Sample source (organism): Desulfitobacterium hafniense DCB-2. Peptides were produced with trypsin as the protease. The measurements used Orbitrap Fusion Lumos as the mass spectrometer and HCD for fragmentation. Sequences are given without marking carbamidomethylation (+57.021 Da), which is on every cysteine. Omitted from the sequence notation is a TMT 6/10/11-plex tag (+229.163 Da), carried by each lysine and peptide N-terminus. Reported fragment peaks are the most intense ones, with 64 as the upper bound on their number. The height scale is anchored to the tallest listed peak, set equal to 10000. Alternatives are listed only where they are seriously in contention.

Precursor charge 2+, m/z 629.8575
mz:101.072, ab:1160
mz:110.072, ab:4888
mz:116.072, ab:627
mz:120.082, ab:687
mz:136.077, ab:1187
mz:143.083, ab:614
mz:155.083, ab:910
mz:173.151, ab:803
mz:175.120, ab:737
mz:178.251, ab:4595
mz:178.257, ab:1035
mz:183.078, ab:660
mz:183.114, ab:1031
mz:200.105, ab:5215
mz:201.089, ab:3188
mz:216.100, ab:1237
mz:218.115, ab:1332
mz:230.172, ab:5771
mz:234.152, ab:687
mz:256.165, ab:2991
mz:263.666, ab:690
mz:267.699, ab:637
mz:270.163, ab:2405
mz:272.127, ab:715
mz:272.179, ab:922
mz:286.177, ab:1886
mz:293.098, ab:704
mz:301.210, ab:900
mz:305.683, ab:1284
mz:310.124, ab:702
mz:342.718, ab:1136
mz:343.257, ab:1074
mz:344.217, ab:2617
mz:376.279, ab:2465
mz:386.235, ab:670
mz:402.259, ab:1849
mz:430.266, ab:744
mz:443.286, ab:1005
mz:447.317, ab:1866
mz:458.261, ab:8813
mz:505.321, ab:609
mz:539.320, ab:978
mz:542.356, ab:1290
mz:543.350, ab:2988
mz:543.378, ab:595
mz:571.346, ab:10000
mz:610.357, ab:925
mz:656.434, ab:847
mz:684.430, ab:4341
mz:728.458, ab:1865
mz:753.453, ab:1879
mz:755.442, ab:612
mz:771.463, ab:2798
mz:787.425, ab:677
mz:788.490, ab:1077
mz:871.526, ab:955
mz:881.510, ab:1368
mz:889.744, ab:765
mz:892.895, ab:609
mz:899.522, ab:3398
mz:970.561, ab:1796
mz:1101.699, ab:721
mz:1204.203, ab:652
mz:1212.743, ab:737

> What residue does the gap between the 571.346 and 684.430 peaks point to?
A gap of 113.084 fits leucine or isoleucine (L/I), residue mass 113.084.

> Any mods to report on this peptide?
None.

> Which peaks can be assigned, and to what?
218.115 y2, 344.217 b1, 458.261 b2, 571.346 b3, 684.430 b4, 771.463 b5, 899.522 b6, 970.561 b7, 200.105 y2-H2O, 201.089 y2-NH3, 272.127 y3-NH3, 753.453 b5-H2O, 881.510 b6-H2O, 430.266 a2, 543.350 a3, 656.434 a4, 871.526 a6, 143.083 internal AA, 216.100 internal SQ, 101.072 imm Q, 230.172 cleaved tag

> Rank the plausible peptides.
  NNILSQAAQA	99%